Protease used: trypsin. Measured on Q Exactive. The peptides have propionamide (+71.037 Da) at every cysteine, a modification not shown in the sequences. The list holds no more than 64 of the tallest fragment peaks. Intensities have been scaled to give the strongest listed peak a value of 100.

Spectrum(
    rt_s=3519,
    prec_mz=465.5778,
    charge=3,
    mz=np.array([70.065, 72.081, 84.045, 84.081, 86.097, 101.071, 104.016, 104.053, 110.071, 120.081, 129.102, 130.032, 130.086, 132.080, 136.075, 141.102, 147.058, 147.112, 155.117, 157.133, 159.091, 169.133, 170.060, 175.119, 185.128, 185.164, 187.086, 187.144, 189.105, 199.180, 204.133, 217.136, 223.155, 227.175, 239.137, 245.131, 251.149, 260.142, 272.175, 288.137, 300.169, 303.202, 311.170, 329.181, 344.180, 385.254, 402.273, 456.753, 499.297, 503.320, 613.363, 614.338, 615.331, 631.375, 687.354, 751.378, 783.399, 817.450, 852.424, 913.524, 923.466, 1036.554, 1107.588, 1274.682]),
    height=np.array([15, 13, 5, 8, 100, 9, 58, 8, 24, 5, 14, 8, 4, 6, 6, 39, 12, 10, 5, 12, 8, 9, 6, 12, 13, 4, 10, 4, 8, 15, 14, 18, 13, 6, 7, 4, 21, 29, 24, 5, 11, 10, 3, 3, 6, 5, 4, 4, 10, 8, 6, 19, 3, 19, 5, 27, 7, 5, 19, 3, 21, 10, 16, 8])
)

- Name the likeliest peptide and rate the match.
  1. CLALATHDNPLR, probability 99%

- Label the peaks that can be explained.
  70.07 (immonium P), 86.10 (immonium L/I), 110.07 (immonium H), 147.06 (a1), 175.12 (y1), 260.14 (a2), 288.14 (b2), 385.25 (y3), 499.30 (y4), 751.38 (y6), 852.42 (y7), 923.47 (y8), 1036.55 (y9), 1107.59 (y10)
Apparently also in the isolation window: LWQTVVGK/2 at m/z 465.77, with 147.11 (y1), 204.13 (y2), 300.17 (b2), 303.20 (y3), 402.27 (y4), 503.32 (y5), 631.38 (y6), 817.45 (y7)